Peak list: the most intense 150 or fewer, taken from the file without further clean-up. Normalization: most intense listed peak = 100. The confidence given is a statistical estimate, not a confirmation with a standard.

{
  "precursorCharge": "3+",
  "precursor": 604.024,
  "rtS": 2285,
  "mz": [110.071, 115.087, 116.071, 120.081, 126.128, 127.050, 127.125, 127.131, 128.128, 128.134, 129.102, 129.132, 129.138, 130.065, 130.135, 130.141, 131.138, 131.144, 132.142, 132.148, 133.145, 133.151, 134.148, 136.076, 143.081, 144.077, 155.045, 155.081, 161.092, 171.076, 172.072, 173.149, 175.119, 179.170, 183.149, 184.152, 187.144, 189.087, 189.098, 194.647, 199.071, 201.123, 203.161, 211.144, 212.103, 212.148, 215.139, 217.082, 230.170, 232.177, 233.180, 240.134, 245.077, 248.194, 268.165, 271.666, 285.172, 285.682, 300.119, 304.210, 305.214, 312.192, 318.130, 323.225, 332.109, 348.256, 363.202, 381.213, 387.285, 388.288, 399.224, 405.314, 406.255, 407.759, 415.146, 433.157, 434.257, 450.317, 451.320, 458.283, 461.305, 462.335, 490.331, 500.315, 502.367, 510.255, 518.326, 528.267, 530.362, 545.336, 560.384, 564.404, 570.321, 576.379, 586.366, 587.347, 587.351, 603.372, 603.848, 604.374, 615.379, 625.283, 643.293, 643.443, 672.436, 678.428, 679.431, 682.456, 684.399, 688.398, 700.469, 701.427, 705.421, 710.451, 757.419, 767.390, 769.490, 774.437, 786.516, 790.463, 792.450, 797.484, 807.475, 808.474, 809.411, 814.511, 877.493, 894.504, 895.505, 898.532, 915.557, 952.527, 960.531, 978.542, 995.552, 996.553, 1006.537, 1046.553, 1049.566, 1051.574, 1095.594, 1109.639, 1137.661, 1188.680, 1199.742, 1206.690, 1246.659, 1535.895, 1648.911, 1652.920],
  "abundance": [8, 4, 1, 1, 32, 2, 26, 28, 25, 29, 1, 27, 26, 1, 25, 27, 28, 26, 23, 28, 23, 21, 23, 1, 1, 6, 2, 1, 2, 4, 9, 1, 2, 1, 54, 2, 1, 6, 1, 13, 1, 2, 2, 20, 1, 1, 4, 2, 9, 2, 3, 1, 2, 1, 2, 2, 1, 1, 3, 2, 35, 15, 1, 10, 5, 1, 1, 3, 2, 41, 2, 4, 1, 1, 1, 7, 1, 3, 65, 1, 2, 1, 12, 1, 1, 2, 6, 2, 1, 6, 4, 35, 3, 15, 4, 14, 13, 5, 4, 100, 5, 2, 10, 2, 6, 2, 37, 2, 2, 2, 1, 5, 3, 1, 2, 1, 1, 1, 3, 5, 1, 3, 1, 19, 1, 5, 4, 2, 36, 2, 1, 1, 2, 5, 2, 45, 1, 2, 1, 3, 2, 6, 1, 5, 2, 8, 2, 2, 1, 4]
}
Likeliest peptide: NGK(tmtpro)PITSEDIK(tmtpro)
Estimated confidence: almost certain, 99%
Modifications: a TMTpro tag on K3 and a TMTpro tag on K11; Molecular formula: C67[13C]14H138N16[15N]4O25; Calculated monoisotopic mass: 1809.0493 Da; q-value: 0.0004; Source protein: ATP-dependent 6-phosphofructokinase, muscle type (Pfkm, P47858); Protein positions: 270-280; Measured neutral mass: 1809.050 Da; Order taken from the database: N1-G2
Peak annotations:
ion	m/z
reporter	126.128
reporter	127.125
reporter	127.131
reporter	128.128
reporter	128.134
reporter	129.132
reporter	129.138
reporter	130.135
reporter	130.141
reporter	131.138
reporter	131.144
reporter	132.142
reporter	132.148
reporter	133.145
reporter	133.151
reporter	134.148
a2	144.077
b2-NH3	155.045
int. TS-CO	161.092
int. TS-H2O	171.076
b2	172.072
int. PI-CO	183.149
int. PI-CO+i	184.152
int. IT-CO	187.144
int. TS	189.087
int. SE-H2O	199.071
int. PI	211.144
int. PI+i	212.148
int. IT	215.139
int. SE	217.082
int. ED	245.077
int. TSE-H2O	300.119
tag ion	305.214
int. PIT	312.192
int. TSE	318.130
int. SED	332.109
int. PITS	399.224
b5^2	407.759
int. TSED	433.157
y1	451.320
b6^2	458.283
int. GK(tmtpro)-CO	462.335
int. GK(tmtpro)	490.331
int. K(tmtpro)P-CO	502.367
int. PITSE	528.267
int. K(tmtpro)P	530.362
y2	564.404
a3	576.379
b3-H2O	586.366
b3-NH3	587.347
int. PITSED	643.293
int. K(tmtpro)PI	643.443
y3	679.431
b4-NH3	684.399
int. GK(tmtpro)PI	700.469
b4	701.427
a5	786.516
y4-H2O	790.463
b5-NH3	797.484
y4	808.474
b5	814.511
y5-H2O	877.493
y5	895.505
b6-NH3	898.532
b6	915.557
y6-H2O	978.542
y6	996.553
y7	1109.639
y8-H2O	1188.680
y8	1206.690
b9	1246.659

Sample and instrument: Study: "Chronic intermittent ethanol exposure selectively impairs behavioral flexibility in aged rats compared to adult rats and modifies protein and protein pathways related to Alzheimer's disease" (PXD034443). The sample was sourced from Rattus norvegicus. Sample details: material: hippocampus; time: young adult (8 weeks old at start); tmt mix: ethanol gavage and water gavage rats; fraction: 21. Digestion protease: trypsin. The data come from Q Exactive HF.